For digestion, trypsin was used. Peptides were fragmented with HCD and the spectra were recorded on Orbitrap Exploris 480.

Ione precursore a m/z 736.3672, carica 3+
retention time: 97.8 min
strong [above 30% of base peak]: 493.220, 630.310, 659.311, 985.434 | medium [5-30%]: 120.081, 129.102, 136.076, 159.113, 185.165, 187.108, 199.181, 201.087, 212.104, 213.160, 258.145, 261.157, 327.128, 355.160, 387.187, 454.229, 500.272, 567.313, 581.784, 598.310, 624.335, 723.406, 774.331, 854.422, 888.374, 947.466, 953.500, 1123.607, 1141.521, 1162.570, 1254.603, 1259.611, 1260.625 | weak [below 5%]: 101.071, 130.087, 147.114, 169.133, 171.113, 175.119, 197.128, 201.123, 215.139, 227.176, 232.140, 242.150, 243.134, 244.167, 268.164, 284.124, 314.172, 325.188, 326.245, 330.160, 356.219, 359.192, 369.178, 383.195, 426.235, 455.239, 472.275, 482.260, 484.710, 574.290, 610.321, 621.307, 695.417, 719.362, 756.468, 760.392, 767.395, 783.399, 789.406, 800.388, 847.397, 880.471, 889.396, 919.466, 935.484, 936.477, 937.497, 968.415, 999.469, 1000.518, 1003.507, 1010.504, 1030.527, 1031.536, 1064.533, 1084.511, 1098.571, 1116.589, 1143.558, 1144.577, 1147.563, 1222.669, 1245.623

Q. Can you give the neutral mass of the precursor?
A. 2206.080 Da = 3 × (m/z − 1.00728).

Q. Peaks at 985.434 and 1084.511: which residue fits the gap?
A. The two peaks differ by 99.077; this matches valine (V), residue mass 99.068.

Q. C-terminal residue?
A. Arginine (R)

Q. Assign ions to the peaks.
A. 175.119 y1, 232.140 y2, 659.311 y6, 330.160 y6++, 774.331 y7, 888.374 y8, 985.434 y9, 493.220 y9++, 1084.511 y10, 1141.521 y11, 1254.603 y12, 187.108 b2, 258.145 b3, 387.187 b4, 500.272 b5, 854.422 b9, 953.500 b10, 1123.607 b12, 1222.669 b13, 968.415 y9-NH3, 484.710 y9-NH3++, 369.178 b4-H2O, 482.260 b5-H2O, 935.484 b10-H2O, 159.113 a2, 359.192 a4, 472.275 a5, 169.133 int(VP-CO), 171.113 int(VA), 185.165 int(VI-CO), 197.128 int(VP), 201.087 int(AE), 212.104 int(PN), 213.160 int(VI), 215.139 int(EI-CO), 243.134 int(EI), 284.124 int(PEG), 314.172 int(AEI), 327.128 int(PND), 355.160 int(PEGA), 454.229 int(PEGAV), 567.313 int(PEGAVI)

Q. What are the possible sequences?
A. SVAEIPEGAVIGVPNDPSNEGR
Match confidence: secure

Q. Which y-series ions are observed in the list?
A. y1, y2, y6, y7, y8, y9, y10, y11 and y12.

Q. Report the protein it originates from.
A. Lipoprotein (pRL90303, Q1M8D9, Rhizobium johnstonii), residues 133 to 154 (other genes whose proteins hold it: 16).

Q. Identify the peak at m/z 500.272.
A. At m/z 500.272 the ion is b5, which denotes the first 5 residues (SVAEI), charge 1+.